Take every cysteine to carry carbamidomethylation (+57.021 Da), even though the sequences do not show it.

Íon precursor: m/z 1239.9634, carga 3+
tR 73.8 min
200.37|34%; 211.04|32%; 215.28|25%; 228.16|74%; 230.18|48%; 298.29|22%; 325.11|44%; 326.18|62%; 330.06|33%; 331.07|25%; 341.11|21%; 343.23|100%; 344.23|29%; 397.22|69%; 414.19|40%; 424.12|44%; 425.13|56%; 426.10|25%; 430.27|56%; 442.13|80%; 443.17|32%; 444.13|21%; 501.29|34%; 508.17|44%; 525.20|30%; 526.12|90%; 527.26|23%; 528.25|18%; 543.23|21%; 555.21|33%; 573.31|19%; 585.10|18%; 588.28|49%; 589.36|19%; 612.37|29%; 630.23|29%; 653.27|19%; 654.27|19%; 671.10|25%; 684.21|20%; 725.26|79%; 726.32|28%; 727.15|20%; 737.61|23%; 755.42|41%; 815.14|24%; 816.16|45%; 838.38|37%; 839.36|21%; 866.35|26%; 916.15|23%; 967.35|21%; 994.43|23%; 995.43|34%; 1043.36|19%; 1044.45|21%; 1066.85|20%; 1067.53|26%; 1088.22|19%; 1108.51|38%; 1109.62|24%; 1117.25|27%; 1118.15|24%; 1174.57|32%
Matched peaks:
430.27 y_4
501.29 y_5 +A
588.28 y_6 +S
725.26 y_7 +H
838.38 y_8 +I
994.43 y_10 +GV
1108.51 y_11 +N
1066.85 y_20++
1117.25 y_21++ +T
228.16 b_2 +QV
442.13 b_4 +DV
543.23 b_5 +T
671.10 b_6 +Q
1043.36 b_10
211.04 b_2-NH3
325.11 b_3-H2O
424.12 b_4-H2O
425.13 b_4-NH3
525.20 b_5-H2O
526.12 b_5-NH3
653.27 b_6-H2O
654.27 b_6-NH3
916.15 y_17++ or y_26+++
443.17 b_4 M+1
527.26 b_5-NH3 M+1
589.36 y_6 M+1
726.32 y_7 M+1
839.36 y_8 M+1
1109.62 y_11 M+1
Best candidate: QVDVTQTEAASELITSITSDYEDLNGVIHSAGLIK
Reliability: 0.99
Modified residues: none
Formula: C160H261N41O60
Monoisotopic mass: 3716.8632 Da
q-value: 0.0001
Taxon: Bacillus subtilis
Precursor neutral mass: 3716.868 Da
Order not shown by the fragments: Q1-V2, D3-V4, T7-A10, S11-I14, S16-L24, G26-V27, G32-K35

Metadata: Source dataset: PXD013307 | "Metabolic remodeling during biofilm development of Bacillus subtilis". The sample was sourced from Bacillus subtilis subsp. subtilis NCIB 3610 = ATCC 6051 = DSM 10. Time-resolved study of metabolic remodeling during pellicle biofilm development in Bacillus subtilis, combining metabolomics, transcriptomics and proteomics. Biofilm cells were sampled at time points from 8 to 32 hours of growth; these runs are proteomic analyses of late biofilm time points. Recorded for this sample: strain: NCIB 3610; material: pellicle biofilm cells; time: 32 h. Protease for the digest: trypsin. Fragmentation by HCD. MS2 resolution: low (0.5 m/z tolerance).